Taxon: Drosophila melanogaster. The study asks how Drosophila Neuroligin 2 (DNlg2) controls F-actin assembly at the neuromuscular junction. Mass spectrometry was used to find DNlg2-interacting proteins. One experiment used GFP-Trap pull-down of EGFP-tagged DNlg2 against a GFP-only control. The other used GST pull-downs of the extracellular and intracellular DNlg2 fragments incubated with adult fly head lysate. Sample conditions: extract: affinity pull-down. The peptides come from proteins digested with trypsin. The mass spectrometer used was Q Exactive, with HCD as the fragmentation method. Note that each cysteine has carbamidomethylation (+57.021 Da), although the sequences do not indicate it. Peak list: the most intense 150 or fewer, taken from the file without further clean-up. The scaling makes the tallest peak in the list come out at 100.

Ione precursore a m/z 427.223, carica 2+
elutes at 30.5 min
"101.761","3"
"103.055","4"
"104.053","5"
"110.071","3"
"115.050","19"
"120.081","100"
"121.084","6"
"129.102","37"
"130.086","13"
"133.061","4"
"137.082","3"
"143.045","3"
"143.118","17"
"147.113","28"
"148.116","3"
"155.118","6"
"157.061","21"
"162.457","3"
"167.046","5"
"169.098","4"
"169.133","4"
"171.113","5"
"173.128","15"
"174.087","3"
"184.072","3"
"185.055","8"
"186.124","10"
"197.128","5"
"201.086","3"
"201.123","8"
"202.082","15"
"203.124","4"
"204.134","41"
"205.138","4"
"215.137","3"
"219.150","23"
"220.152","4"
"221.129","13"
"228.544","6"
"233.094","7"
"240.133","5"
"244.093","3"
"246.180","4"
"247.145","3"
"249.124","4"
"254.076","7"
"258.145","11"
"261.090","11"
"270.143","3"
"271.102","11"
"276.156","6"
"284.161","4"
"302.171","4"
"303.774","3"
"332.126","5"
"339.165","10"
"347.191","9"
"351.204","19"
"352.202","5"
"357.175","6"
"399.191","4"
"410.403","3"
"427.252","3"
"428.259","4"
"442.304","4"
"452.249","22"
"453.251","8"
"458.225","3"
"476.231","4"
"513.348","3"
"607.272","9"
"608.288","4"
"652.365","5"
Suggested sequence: SNSITFGK
P(correct): 98%
Molecular formula: C37H60N10O13; Theoretical neutral mass: 852.4341 Da; Share of listed intensity explained: 56%; Backbone bonds with an ion: 5 of 7; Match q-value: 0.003; Protein's organism: Drosophila melanogaster
Assignments: y1+ 147.11, y2+ 204.13, y3+ 351.20, y4+ 452.25, y6+ 652.37, b2+ 202.08, y1-H2O+ 129.10, y1-NH3+ 130.09, y2-H2O+ 186.12, b2-H2O+ 184.07, b2-NH3+ 185.06, b3-H2O+ 271.10, a2+ 174.09, internal-SI-CO 173.13, internal-SI 201.12, internal-TF-CO 221.13, internal-TF 249.12, internal-SIT-H2O 284.16, internal-SIT 302.17, immonium F 120.08, immonium F M+1 121.08, y1+ M+1 148.12, y2+ M+1 205.14, y4+ M+1 453.25